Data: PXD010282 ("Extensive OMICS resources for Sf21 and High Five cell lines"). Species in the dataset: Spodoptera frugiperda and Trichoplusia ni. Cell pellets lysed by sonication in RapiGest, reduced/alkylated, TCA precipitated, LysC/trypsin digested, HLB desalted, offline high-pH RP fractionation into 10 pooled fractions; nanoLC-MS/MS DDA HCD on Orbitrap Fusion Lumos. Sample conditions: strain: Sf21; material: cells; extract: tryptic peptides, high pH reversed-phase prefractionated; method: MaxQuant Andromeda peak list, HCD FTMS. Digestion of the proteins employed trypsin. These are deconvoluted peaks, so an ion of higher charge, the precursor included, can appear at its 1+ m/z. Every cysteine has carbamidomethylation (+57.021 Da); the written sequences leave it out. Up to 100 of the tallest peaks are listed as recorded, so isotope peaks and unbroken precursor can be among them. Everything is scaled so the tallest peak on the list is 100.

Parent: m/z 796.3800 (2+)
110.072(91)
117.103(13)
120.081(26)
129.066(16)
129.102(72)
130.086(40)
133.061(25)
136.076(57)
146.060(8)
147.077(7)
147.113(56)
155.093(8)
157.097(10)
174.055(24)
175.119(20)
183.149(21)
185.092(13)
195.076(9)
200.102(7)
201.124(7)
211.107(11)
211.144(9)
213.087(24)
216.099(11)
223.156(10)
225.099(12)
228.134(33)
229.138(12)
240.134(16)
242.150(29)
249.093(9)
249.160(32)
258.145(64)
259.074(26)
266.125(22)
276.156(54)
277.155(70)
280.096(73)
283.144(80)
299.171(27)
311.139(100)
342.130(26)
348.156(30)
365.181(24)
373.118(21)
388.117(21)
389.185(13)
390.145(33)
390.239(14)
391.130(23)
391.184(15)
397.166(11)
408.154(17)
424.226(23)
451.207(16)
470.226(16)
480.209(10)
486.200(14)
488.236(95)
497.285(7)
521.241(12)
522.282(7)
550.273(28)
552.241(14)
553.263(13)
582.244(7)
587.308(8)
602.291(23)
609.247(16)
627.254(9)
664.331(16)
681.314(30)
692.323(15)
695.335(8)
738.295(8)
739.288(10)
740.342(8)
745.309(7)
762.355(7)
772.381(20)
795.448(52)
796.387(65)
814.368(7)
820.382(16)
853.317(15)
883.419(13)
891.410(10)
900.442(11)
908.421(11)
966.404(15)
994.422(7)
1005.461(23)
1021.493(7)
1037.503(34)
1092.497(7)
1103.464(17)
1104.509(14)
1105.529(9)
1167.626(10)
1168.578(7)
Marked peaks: 311.14 b2 | 488.24 y4 | 110.07 imm H | 283.14 a2 | 129.10 y1-H2O | 796.39 parent^2+ | 258.15 y2-H2O | 136.08 imm Y | 147.11 y1 | 276.16 y2 | 130.09 y1-NH3 | 1037.50 y9 | 120.08 imm F | 342.13 int PDE | 213.09 int PD | 1005.46 b8 | 424.23 b3 | 266.13 int HQ | 772.38 y7 | 664.33 a5 | 470.23 y4-H2O | 451.21 int HQAN | 820.38 b6 | 391.18 y3 | 692.32 b5 | 185.09 int PD-CO | 883.42 y8-NH3 | 900.44 y8 | 397.17 int MHQ | 587.31 y5 | 200.10 int QA
Peptide matches: {"YFIMHQANVPDEK": 0.99}
Formula: C72H106N18O21S | Backbone bonds with an ion: 10 of 12 | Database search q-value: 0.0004